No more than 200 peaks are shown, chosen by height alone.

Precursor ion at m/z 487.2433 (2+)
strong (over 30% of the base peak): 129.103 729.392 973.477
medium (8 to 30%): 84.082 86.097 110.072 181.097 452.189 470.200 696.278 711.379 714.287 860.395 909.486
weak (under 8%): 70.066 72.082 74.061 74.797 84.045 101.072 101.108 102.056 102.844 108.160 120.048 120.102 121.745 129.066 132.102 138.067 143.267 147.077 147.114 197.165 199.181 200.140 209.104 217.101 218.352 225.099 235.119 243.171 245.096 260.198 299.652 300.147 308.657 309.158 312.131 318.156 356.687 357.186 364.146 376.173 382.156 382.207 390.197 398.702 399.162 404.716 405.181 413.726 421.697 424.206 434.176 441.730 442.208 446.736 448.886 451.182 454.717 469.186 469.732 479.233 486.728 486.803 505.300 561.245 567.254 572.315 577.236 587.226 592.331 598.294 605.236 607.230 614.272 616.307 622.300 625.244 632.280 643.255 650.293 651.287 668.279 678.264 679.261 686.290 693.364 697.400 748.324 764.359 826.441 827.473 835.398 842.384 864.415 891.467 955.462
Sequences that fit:
1. M(+15.99)PHSSSAKL | 99%
Modified residues: oxidation on M1
Molecular formula: C40H68N12O14S
Bonds covered: 7 of 8
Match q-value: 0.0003
Protein match: Palmitoyltransferase ZDHHC5 (ZDHHC5, Q9C0B5)
Location: 367-375
Peak identities:
immonium P 70.07
immonium K-NH3 84.08
immonium L/I 86.10
immonium K 101.11
immonium H 110.07
a1+ 120.05
y1+ 132.10
b2-CH4SO+ 181.10
a2+ 217.10
y2-NH3+ 243.17
b2+ 245.10
y2+ 260.20
internal HSS 312.13
b3-CH4SO+ 318.16
y7-NH3++ 356.69
b3-H2O+ 364.15
b3+ 382.16
internal HSSS 399.16
y8++ 413.73
b8++ 421.70
b4-H2O+ 451.18
b4+ 469.19
y5+ 505.30
internal PHSSSA 567.25
y6+ 592.33
b6-H2O+ 625.24
b6+ 643.26
b7-CH4SO+ 650.29
a7+ 686.29
b7-H2O+ 696.28
y7-H2O+ 711.38
b7+ 714.29
y7+ 729.39
y8+ 826.44
b8+ 842.38
parent+ 973.48

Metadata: Source species: Homo sapiens. The sample: extract: MHC class I immunoprecipitated peptides. Digestion: none; peptides measured without protease treatment. For these measurements the instrument was orbitrap.